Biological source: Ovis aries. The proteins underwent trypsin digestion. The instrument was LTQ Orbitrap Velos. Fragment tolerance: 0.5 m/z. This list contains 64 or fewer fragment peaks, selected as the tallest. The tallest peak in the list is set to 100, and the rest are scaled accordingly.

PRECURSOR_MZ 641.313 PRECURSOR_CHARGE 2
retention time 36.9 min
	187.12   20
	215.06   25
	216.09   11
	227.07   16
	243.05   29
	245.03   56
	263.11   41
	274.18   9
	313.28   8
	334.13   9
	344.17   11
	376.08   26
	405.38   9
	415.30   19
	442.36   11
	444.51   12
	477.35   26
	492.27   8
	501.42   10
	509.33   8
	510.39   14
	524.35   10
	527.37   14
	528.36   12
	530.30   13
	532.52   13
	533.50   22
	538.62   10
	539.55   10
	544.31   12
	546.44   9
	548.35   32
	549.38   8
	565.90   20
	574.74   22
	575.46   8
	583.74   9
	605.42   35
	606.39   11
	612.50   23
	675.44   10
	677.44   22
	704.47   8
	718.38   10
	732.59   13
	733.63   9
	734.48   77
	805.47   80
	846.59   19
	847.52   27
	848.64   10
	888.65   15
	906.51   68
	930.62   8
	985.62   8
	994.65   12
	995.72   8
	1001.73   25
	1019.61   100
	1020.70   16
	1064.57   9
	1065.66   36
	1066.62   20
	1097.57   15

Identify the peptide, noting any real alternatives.
LAKEYEATLED
Confidence: almost certain, 99%

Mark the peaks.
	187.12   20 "unknown"
	215.06   25 "unknown"
	216.09   11 "unknown"
	227.07   16 "unknown"
	243.05   29 "unknown"
	245.03   56 "unknown"
	263.11   41 "y(2)"
	274.18   9 "unknown"
	313.28   8 "b(3)"
	334.13   9 "unknown"
	344.17   11 "unknown"
	376.08   26 "unknown"
	405.38   9 "unknown"
	415.30   19 "unknown"
	442.36   11 "b(4)"
	444.51   12 "unknown"
	477.35   26 "y(4)"
	492.27   8 "unknown"
	501.42   10 "unknown"
	509.33   8 "unknown"
	510.39   14 "unknown"
	524.35   10 "unknown"
	527.37   14 "unknown"
	528.36   12 "unknown"
	530.30   13 "y(5)-H2O"
	532.52   13 "unknown"
	533.50   22 "unknown"
	538.62   10 "unknown"
	539.55   10 "unknown"
	544.31   12 "unknown"
	546.44   9 "unknown"
	548.35   32 "y(5)"
	549.38   8 "y(5)+i"
	565.90   20 "unknown"
	574.74   22 "unknown"
	575.46   8 "unknown"
	583.74   9 "unknown"
	605.42   35 "b(5)"
	606.39   11 "b(5)+i"
	612.50   23 "unknown"
	675.44   10 "unknown"
	677.44   22 "y(6)"
	704.47   8 "unknown"
	718.38   10 "unknown"
	732.59   13 "unknown"
	733.63   9 "unknown"
	734.48   77 "b(6)"
	805.47   80 "b(7)"
	846.59   19 "unknown"
	847.52   27 "unknown"
	848.64   10 "unknown"
	888.65   15 "unknown"
	906.51   68 "b(8)"
	930.62   8 "unknown"
	985.62   8 "unknown"
	994.65   12 "unknown"
	995.72   8 "unknown"
	1001.73   25 "unknown"
	1019.61   100 "b(9)"
	1020.70   16 "b(9)+i"
	1064.57   9 "unknown"
	1065.66   36 "unknown"
	1066.62   20 "unknown"
	1097.57   15 "y(9)"

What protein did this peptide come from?
Albumin (ALB, P14639), residues 372 to 382; number of other genes with the same peptide: 1.

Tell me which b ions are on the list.
b3, b4, b5, b6, b7, b8 and b9.